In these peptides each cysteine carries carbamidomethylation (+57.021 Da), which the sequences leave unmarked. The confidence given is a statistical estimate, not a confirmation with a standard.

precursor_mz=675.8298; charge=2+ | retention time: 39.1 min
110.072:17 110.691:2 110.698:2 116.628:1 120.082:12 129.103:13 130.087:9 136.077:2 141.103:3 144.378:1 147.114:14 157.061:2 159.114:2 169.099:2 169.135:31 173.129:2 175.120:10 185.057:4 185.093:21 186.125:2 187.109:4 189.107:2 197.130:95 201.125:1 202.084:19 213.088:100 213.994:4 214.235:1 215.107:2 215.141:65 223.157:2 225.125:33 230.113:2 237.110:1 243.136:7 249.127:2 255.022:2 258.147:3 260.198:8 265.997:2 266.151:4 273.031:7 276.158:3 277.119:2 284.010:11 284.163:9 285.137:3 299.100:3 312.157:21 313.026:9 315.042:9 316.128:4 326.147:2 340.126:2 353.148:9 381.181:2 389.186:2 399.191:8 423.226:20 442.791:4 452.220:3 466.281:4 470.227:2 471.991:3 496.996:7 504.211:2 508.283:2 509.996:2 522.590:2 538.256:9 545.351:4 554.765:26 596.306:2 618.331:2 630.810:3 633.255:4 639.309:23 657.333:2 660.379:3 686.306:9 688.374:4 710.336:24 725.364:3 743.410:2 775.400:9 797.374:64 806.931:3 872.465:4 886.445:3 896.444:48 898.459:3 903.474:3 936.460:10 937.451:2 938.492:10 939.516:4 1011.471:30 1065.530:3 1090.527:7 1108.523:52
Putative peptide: (ac)-SLPDVSATDFEK
Conf.: near certain
Next best: none
Mods: acetylation on the N-terminus
Elemental formula: C59H91N13O23
Calculated mass: 1349.6351 Da
Error: +7.4 ppm
Explained intensity: 59%
Cleavages seen: 10 of 11
Protein: Ketohexokinase (KHK, P50053)
Residues: 116-127
Neutral mass: 1349.645 Da
Residues the ladder does not order: S1-L2
Explained peaks: 120.082 (immonium F), 129.103 (y1-H2O), 130.087 (y1-NH3), 147.114 (y1), 159.114 (int VS-CO), 169.099 (int VS-H2O), 185.093 (int PD-CO), 187.109 (int VS), 213.088 (int PD), 215.141 (a2), 225.125 (b2-H2O), 243.136 (b2), 249.127 (int FE-CO), 258.147 (y2-H2O), 276.158 (y2), 277.119 (int FE), 312.157 (int PDV), 399.191 (y7(2+)), 423.226 (y3), 470.227 (int PDVSA), 538.256 (y4), 554.765 (y10(2+)), 639.309 (y5), 710.336 (y6), 797.374 (y7), 896.444 (y8), 1011.471 (y9), 1108.523 (y10)

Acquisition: organism=Homo sapiens. Precursor fragmentation: HCD.